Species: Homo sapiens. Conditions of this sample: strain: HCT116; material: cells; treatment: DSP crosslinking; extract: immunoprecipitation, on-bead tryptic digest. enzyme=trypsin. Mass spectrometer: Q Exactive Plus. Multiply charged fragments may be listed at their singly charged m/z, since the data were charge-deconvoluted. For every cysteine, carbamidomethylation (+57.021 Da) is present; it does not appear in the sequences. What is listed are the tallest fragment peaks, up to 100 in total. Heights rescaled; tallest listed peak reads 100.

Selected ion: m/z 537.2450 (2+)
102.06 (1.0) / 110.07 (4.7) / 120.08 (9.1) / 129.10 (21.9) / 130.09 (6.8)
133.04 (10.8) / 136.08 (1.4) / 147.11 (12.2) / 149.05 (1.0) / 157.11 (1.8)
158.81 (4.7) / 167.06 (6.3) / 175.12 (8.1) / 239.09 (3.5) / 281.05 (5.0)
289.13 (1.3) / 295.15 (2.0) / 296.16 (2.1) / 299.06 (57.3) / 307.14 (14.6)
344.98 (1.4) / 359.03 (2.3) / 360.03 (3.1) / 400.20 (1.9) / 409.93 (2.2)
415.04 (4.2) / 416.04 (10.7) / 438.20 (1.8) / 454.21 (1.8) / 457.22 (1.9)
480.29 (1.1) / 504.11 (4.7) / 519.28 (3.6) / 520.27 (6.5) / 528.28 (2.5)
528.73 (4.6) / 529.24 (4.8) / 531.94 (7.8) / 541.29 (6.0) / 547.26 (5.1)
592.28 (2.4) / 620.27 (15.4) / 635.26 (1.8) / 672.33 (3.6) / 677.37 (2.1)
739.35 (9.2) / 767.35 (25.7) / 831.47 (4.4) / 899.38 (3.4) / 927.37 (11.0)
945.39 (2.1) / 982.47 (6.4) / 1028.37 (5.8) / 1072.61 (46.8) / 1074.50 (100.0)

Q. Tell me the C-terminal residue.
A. K, that is, lysine.

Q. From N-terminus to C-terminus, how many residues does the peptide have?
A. Residues: 8.

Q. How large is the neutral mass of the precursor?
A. Result 1072.475 Da; calc: (m/z − 1.00728) × 2.

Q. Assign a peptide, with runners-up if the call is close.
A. RNEGYFCK
Est. probability: 0.99

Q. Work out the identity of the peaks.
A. E immonium at 102.06, F immonium at 120.08, y1-H2O at 129.10, y1-NH3 at 130.09, C(cam) immonium at 133.04, Y immonium at 136.08, y1 at 147.11, y2-H2O at 289.13, y2 at 307.14, b3 at 400.20, y3 at 454.21, b4 at 457.22, precursor-NH3²⁺ at 528.73, a5 at 592.28, b5 at 620.27, a6 at 739.35, b6 at 767.35, y7-H2O at 899.38

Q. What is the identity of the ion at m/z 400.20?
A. The signal at m/z 400.20 corresponds to b3, namely the first 3 residues (RNE), charge 1+.

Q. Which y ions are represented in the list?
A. y1, y2 and y3.

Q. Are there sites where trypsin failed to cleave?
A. 1 altogether: after R1.